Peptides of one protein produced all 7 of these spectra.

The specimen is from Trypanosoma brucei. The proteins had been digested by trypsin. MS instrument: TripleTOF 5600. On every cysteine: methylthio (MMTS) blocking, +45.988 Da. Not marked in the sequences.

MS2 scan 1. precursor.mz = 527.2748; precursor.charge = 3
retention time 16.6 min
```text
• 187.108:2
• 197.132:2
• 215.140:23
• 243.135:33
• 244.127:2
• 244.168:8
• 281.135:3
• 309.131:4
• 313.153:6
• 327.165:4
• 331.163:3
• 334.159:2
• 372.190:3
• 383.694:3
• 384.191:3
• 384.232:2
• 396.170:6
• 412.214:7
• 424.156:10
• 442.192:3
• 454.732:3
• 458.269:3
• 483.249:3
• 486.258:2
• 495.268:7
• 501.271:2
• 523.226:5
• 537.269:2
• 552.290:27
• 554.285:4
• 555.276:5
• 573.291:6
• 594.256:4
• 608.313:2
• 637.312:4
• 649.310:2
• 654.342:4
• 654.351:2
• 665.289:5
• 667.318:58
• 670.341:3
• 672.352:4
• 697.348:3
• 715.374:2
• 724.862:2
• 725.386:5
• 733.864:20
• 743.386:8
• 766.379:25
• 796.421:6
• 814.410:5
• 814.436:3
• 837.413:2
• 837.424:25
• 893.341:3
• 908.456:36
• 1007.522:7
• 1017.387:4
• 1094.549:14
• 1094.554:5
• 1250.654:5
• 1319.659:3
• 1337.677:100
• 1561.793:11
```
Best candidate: LESGVSVAAVDGGGHPK, confident, 99%
Ions assigned:
```text
• 187.108:2 "int VS"
• 197.132:2 "none"
• 215.140:23 "a2"
• 243.135:33 "b2"
• 244.127:2 "int SGV"
• 244.168:8 "y2"
• 281.135:3 "none"
• 309.131:4 "int GGGH"
• 313.153:6 "none"
• 327.165:4 "none"
• 331.163:3 "int SGVS"
• 334.159:2 "y7²⁺"
• 372.190:3 "none"
• 383.694:3 "y8²⁺"
• 384.191:3 "none"
• 384.232:2 "none"
• 396.170:6 "none"
• 412.214:7 "none"
• 424.156:10 "none"
• 442.192:3 "none"
• 454.732:3 "y10²⁺"
• 458.269:3 "none"
• 483.249:3 "none"
• 486.258:2 "b5"
• 495.268:7 "y5"
• 501.271:2 "none"
• 523.226:5 "none"
• 537.269:2 "none"
• 552.290:27 "y6"
• 554.285:4 "none"
• 555.276:5 "b6-H2O"
• 573.291:6 "b6"
• 594.256:4 "none"
• 608.313:2 "none"
• 637.312:4 "none"
• 649.310:2 "y7-H2O"
• 654.342:4 "b7-H2O"
• 654.351:2 "none"
• 665.289:5 "none"
• 667.318:58 "y7"
• 670.341:3 "none"
• 672.352:4 "b7"
• 697.348:3 "none"
• 715.374:2 "none"
• 724.862:2 "y16-H2O²⁺"
• 725.386:5 "b8-H2O"
• 733.864:20 "y16²⁺"
• 743.386:8 "b8"
• 766.379:25 "y8"
• 796.421:6 "b9-H2O"
• 814.410:5 "none"
• 814.436:3 "b9"
• 837.413:2 "none"
• 837.424:25 "y9"
• 893.341:3 "none"
• 908.456:36 "y10"
• 1007.522:7 "y11"
• 1017.387:4 "none"
• 1094.549:14 "none"
• 1094.554:5 "y12"
• 1250.654:5 "y14"
• 1319.659:3 "y15-H2O"
• 1337.677:100 "y15"
• 1561.793:11 "none"
```

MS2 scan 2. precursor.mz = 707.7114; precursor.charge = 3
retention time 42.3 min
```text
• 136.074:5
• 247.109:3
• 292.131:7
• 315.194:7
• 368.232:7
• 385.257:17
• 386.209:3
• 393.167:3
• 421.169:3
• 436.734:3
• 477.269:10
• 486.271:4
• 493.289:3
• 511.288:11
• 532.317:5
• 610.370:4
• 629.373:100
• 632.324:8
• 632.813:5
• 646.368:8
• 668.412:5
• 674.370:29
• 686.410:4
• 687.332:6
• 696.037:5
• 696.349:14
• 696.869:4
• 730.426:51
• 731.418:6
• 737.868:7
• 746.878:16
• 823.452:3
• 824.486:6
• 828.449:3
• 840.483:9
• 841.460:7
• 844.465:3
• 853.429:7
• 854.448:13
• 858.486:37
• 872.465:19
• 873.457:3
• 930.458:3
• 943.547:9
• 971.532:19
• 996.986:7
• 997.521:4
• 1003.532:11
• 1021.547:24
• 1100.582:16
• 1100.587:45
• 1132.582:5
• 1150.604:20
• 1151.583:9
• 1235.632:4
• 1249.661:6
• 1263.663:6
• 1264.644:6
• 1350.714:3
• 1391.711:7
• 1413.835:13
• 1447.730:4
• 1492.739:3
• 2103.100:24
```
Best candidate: GRPLSYPTVEYQTPFPLR, confident, 99%
Ions assigned:
```text
• 136.074:5 "imm Y"
• 247.109:3 "none"
• 292.131:7 "int YQ"
• 315.194:7 "y5²⁺"
• 368.232:7 "y3-NH3"
• 385.257:17 "y3"
• 386.209:3 "b7²⁺"
• 393.167:3 "none"
• 421.169:3 "int EYQ"
• 436.734:3 "b8²⁺"
• 477.269:10 "b9-H2O²⁺"
• 486.271:4 "b9²⁺"
• 493.289:3 "b5-H2O"
• 511.288:11 "b5"
• 532.317:5 "y4"
• 610.370:4 "none"
• 629.373:100 "y5"
• 632.324:8 "b11²⁺"
• 632.813:5 "none"
• 646.368:8 "a6"
• 668.412:5 "none"
• 674.370:29 "b6"
• 686.410:4 "none"
• 687.332:6 "b12-H2O²⁺"
• 696.037:5 "none"
• 696.349:14 "b12²⁺"
• 696.869:4 "none"
• 730.426:51 "y6"
• 731.418:6 "y6 isotope"
• 737.868:7 "b13-H2O²⁺"
• 746.878:16 "b13²⁺"
• 823.452:3 "none"
• 824.486:6 "none"
• 828.449:3 "none"
• 840.483:9 "y7-H2O"
• 841.460:7 "y7-NH3"
• 844.465:3 "a8"
• 853.429:7 "none"
• 854.448:13 "b8-H2O"
• 858.486:37 "y7"
• 872.465:19 "b8"
• 873.457:3 "b8 isotope"
• 930.458:3 "none"
• 943.547:9 "a9"
• 971.532:19 "b9"
• 996.986:7 "none"
• 997.521:4 "none"
• 1003.532:11 "y8-H2O"
• 1021.547:24 "y8"
• 1100.582:16 "b10"
• 1100.587:45 "none"
• 1132.582:5 "y9-H2O"
• 1150.604:20 "y9"
• 1151.583:9 "none"
• 1235.632:4 "a11"
• 1249.661:6 "y10"
• 1263.663:6 "b11"
• 1264.644:6 "none"
• 1350.714:3 "y11"
• 1391.711:7 "b12"
• 1413.835:13 "none"
• 1447.730:4 "y12"
• 1492.739:3 "b13"
• 2103.100:24 "none"
```

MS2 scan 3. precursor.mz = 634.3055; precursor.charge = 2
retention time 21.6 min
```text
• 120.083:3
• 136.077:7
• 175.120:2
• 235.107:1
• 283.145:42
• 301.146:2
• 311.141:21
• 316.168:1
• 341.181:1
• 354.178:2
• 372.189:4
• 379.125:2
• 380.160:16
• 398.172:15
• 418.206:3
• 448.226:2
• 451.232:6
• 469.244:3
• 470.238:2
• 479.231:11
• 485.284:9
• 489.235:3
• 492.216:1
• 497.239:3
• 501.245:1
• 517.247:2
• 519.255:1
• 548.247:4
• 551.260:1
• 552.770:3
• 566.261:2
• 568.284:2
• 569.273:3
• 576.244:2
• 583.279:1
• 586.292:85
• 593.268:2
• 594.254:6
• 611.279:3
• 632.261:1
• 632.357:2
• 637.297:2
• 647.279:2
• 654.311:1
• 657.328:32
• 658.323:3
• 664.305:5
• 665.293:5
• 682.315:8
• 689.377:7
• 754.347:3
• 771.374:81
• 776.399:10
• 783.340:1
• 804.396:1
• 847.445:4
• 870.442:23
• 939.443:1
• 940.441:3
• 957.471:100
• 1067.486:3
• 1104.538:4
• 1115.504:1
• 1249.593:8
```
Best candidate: YFSVNAPAGGER, confident, 99%
Ions assigned:
```text
• 120.083:3 "imm F"
• 136.077:7 "imm Y"
• 175.120:2 "y1"
• 235.107:1 "int FS"
• 283.145:42 "a2"
• 301.146:2 "int SVN"
• 311.141:21 "b2"
• 316.168:1 "none"
• 341.181:1 "none"
• 354.178:2 "int NAPA"
• 372.189:4 "int SVNA"
• 379.125:2 "none"
• 380.160:16 "b3-H2O"
• 398.172:15 "b3"
• 418.206:3 "y4"
• 448.226:2 "none"
• 451.232:6 "none"
• 469.244:3 "a4"
• 470.238:2 "y10-H2O²⁺"
• 479.231:11 "y10²⁺"
• 485.284:9 "none"
• 489.235:3 "y5"
• 492.216:1 "none"
• 497.239:3 "b4"
• 501.245:1 "none"
• 517.247:2 "none"
• 519.255:1 "none"
• 548.247:4 "none"
• 551.260:1 "none"
• 552.770:3 "y11²⁺"
• 566.261:2 "none"
• 568.284:2 "y6-H2O"
• 569.273:3 "y6-NH3"
• 576.244:2 "none"
• 583.279:1 "a5"
• 586.292:85 "y6"
• 593.268:2 "b5-H2O"
• 594.254:6 "b5-NH3"
• 611.279:3 "b5"
• 632.261:1 "none"
• 632.357:2 "none"
• 637.297:2 "none"
• 647.279:2 "none"
• 654.311:1 "none"
• 657.328:32 "y7"
• 658.323:3 "y7 isotope"
• 664.305:5 "b6-H2O"
• 665.293:5 "b6-NH3"
• 682.315:8 "b6"
• 689.377:7 "none"
• 754.347:3 "y8-NH3"
• 771.374:81 "y8"
• 776.399:10 "none"
• 783.340:1 "none"
• 804.396:1 "none"
• 847.445:4 "none"
• 870.442:23 "y9"
• 939.443:1 "y10-H2O"
• 940.441:3 "y10-NH3"
• 957.471:100 "y10"
• 1067.486:3 "none"
• 1104.538:4 "y11"
• 1115.504:1 "none"
• 1249.593:8 "none"
```

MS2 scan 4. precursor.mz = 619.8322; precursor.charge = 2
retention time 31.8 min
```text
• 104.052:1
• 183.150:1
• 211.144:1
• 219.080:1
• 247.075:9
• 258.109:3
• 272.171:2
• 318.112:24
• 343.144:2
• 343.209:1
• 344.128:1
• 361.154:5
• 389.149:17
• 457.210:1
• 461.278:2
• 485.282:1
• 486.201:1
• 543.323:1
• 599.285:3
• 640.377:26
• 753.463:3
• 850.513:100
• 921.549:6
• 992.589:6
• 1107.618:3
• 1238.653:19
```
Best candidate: MDAAPLPSLAPR, confident, 99%
Ions assigned:
```text
• 104.052:1 "imm M"
• 183.150:1 "int PL-CO"
• 211.144:1 "int PL"
• 219.080:1 "a2"
• 247.075:9 "b2"
• 258.109:3 "int DAA"
• 272.171:2 "y2"
• 318.112:24 "b3"
• 343.144:2 "none"
• 343.209:1 "y3"
• 344.128:1 "none"
• 361.154:5 "a4"
• 389.149:17 "b4"
• 457.210:1 "none"
• 461.278:2 "y9²⁺"
• 485.282:1 "none"
• 486.201:1 "b5"
• 543.323:1 "y5"
• 599.285:3 "b6"
• 640.377:26 "y6"
• 753.463:3 "y7"
• 850.513:100 "y8"
• 921.549:6 "y9"
• 992.589:6 "y10"
• 1107.618:3 "y11"
• 1238.653:19 "parent"
```

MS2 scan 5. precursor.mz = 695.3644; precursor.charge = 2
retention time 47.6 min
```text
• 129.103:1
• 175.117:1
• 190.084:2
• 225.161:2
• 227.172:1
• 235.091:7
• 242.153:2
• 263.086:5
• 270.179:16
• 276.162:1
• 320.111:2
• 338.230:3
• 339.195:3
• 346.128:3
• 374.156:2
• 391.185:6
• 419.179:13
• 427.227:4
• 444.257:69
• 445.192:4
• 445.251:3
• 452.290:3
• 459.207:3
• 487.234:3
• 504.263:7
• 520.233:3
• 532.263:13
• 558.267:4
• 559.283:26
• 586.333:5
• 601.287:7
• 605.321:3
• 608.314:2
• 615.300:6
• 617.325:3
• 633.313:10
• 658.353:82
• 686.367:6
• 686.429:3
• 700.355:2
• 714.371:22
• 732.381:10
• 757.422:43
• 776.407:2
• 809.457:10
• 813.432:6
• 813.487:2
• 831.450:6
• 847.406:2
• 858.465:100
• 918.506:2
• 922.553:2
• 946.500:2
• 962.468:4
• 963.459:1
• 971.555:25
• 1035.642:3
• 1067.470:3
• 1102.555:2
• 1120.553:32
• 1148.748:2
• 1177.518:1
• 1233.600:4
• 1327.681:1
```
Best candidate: GVLCLTVVDPATR, confident, 99%
Ions assigned:
```text
• 129.103:1 "a2"
• 175.117:1 "y1"
• 190.084:2 "none"
• 225.161:2 "none"
• 227.172:1 "none"
• 235.091:7 "int LC-CO"
• 242.153:2 "none"
• 263.086:5 "int LC"
• 270.179:16 "b3"
• 276.162:1 "y2"
• 320.111:2 "none"
• 338.230:3 "none"
• 339.195:3 "none"
• 346.128:3 "none"
• 374.156:2 "none"
• 391.185:6 "a4"
• 419.179:13 "b4"
• 427.227:4 "y4-NH3"
• 444.257:69 "y4"
• 445.192:4 "none"
• 445.251:3 "none"
• 452.290:3 "none"
• 459.207:3 "none"
• 487.234:3 "none"
• 504.263:7 "a5"
• 520.233:3 "none"
• 532.263:13 "b5"
• 558.267:4 "none"
• 559.283:26 "y5"
• 586.333:5 "none"
• 601.287:7 "none"
• 605.321:3 "a6"
• 608.314:2 "y11-H2O²⁺"
• 615.300:6 "b6-H2O"
• 617.325:3 "y11²⁺"
• 633.313:10 "b6"
• 658.353:82 "y6"
• 686.367:6 "parent-H2O²⁺"
• 686.429:3 "none"
• 700.355:2 "none"
• 714.371:22 "b7-H2O"
• 732.381:10 "b7"
• 757.422:43 "y7"
• 776.407:2 "none"
• 809.457:10 "none"
• 813.432:6 "b8-H2O"
• 813.487:2 "none"
• 831.450:6 "b8"
• 847.406:2 "none"
• 858.465:100 "y8"
• 918.506:2 "none"
• 922.553:2 "none"
• 946.500:2 "none"
• 962.468:4 "none"
• 963.459:1 "none"
• 971.555:25 "y9"
• 1035.642:3 "none"
• 1067.470:3 "none"
• 1102.555:2 "y10-H2O"
• 1120.553:32 "y10"
• 1148.748:2 "none"
• 1177.518:1 "none"
• 1233.600:4 "none"
• 1327.681:1 "none"
```

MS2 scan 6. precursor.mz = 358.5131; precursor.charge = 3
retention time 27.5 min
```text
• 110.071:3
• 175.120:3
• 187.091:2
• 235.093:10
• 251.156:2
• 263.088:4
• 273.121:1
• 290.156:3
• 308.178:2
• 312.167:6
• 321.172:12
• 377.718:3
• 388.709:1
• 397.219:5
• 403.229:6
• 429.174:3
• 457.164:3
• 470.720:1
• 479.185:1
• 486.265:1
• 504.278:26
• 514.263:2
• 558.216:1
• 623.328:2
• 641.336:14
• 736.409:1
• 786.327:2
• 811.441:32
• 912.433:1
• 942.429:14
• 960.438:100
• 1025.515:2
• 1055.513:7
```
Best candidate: ICGLHTLDR, confident, 99%
Ions assigned:
```text
• 110.071:3 "imm H"
• 175.120:3 "y1"
• 187.091:2 "none"
• 235.093:10 "a2"
• 251.156:2 "none"
• 263.088:4 "b2"
• 273.121:1 "y2-NH3"
• 290.156:3 "none"
• 308.178:2 "none"
• 312.167:6 "y5-H2O²⁺"
• 321.172:12 "y5²⁺"
• 377.718:3 "y6²⁺"
• 388.709:1 "none"
• 397.219:5 "y7-H2O²⁺"
• 403.229:6 "y3"
• 429.174:3 "none"
• 457.164:3 "int CGLH"
• 470.720:1 "none"
• 479.185:1 "none"
• 486.265:1 "y4-H2O"
• 504.278:26 "y4"
• 514.263:2 "none"
• 558.216:1 "none"
• 623.328:2 "y5-H2O"
• 641.336:14 "y5"
• 736.409:1 "y6-H2O"
• 786.327:2 "none"
• 811.441:32 "y7"
• 912.433:1 "none"
• 942.429:14 "y8-H2O"
• 960.438:100 "y8"
• 1025.515:2 "none"
• 1055.513:7 "none"
```

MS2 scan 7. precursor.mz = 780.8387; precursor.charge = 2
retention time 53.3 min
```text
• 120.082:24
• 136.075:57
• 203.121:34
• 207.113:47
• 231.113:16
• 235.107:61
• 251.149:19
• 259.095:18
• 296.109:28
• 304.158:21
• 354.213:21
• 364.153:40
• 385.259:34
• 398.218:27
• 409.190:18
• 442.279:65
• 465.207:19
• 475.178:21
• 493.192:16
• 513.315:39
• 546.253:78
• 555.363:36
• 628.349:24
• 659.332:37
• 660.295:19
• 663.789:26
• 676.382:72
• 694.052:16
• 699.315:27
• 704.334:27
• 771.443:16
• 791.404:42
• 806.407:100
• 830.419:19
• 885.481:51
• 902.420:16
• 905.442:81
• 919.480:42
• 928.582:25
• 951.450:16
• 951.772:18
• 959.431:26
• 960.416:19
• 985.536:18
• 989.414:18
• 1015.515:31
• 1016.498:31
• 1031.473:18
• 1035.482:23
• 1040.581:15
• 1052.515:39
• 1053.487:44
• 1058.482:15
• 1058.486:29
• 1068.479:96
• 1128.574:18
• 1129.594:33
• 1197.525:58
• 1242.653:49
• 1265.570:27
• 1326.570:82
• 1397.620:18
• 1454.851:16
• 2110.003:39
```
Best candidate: YAEECIFLHICK, confident, 99%
Ions assigned:
```text
• 120.082:24 "imm F"
• 136.075:57 "imm Y"
• 203.121:34 "none"
• 207.113:47 "a2"
• 231.113:16 "none"
• 235.107:61 "b2"
• 251.149:19 "int LH"
• 259.095:18 "int EE"
• 296.109:28 "y2"
• 304.158:21 "none"
• 354.213:21 "none"
• 364.153:40 "b3"
• 385.259:34 "none"
• 398.218:27 "int FLH"
• 409.190:18 "y3"
• 442.279:65 "none"
• 465.207:19 "none"
• 475.178:21 "b4-H2O"
• 493.192:16 "b4"
• 513.315:39 "none"
• 546.253:78 "y4"
• 555.363:36 "none"
• 628.349:24 "none"
• 659.332:37 "y5"
• 660.295:19 "none"
• 663.789:26 "y10²⁺"
• 676.382:72 "none"
• 694.052:16 "none"
• 699.315:27 "y11²⁺"
• 704.334:27 "none"
• 771.443:16 "none"
• 791.404:42 "none"
• 806.407:100 "y6"
• 830.419:19 "none"
• 885.481:51 "none"
• 902.420:16 "none"
• 905.442:81 "none"
• 919.480:42 "y7"
• 928.582:25 "none"
• 951.450:16 "none"
• 951.772:18 "none"
• 959.431:26 "none"
• 960.416:19 "none"
• 985.536:18 "none"
• 989.414:18 "none"
• 1015.515:31 "none"
• 1016.498:31 "none"
• 1031.473:18 "none"
• 1035.482:23 "none"
• 1040.581:15 "none"
• 1052.515:39 "none"
• 1053.487:44 "none"
• 1058.482:15 "none"
• 1058.486:29 "none"
• 1068.479:96 "y8"
• 1128.574:18 "none"
• 1129.594:33 "none"
• 1197.525:58 "y9"
• 1242.653:49 "none"
• 1265.570:27 "b10"
• 1326.570:82 "y10"
• 1397.620:18 "y11"
• 1454.851:16 "none"
• 2110.003:39 "none"
```

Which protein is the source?
RNA-binding protein ZCH321 (ZCH321, Q57Y77).

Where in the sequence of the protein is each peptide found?
YFSVNAPAGGER (9-20), GVLCLTVVDPATR (28-40), LESGVSVAAVDGGGHPK (159-175), ICGLHTLDR (186-194), YAEECIFLHICK (197-208), GRPLSYPTVEYQTPFPLR (255-272), MDAAPLPSLAPR (307-318).

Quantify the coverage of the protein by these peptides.
Of the 461 residues in the protein, the peptides cover 93, or 20%.